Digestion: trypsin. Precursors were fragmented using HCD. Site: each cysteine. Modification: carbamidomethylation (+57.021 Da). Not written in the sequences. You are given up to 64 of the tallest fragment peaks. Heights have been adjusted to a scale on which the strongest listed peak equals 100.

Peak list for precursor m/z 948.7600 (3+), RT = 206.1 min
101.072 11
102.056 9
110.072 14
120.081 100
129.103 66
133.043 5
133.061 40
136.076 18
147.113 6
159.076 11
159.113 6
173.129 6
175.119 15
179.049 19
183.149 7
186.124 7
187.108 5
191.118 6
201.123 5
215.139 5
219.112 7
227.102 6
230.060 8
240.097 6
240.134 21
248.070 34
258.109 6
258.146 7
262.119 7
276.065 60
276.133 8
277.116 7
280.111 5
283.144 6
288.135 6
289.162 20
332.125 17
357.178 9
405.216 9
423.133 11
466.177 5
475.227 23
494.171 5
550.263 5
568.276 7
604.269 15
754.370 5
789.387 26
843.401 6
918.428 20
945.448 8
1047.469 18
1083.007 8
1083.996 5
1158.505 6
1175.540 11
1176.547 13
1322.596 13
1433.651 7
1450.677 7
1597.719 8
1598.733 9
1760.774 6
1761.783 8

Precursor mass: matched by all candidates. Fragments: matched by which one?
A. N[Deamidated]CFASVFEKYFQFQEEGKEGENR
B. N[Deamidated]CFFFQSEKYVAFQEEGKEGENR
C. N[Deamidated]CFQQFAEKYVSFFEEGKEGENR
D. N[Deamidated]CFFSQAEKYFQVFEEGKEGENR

Option: A; peptide: N[Deamidated]CFASVFEKYFQFQEEGKEGENR. Counting the matched b and y ions gives 15 for A, 11 for B, 9 for C and 9 for D.

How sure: 99%
Annotated peaks:
ion	m/z
immonium Q	101.07
immonium E	102.06
immonium F	120.08
immonium C(cam)	133.04
immonium Y	136.08
internal AS	159.08
internal SV-CO	159.11
y1	175.12
internal GK	186.12
internal SV	187.11
internal FA-CO	191.12
internal FA	219.11
internal QE-H2O	240.10
internal EK-H2O	240.13
a2	248.07
internal QE	258.11
internal EK	258.15
b2	276.07
internal FQ	276.13
internal FE	277.12
y2	289.16
internal FEK	405.22
b3	423.13
a4	466.18
y4	475.23
b4	494.17
internal FEKY	568.28
y5	604.27
y7	789.39
y8	918.43
y9	1047.47
y17²⁺	1083.01
y10-NH3	1158.51
y10	1175.54
y10 M+1	1176.55
y11	1322.60
y13	1597.72
y13 M+1	1598.73
y14	1760.77
y14 M+1	1761.78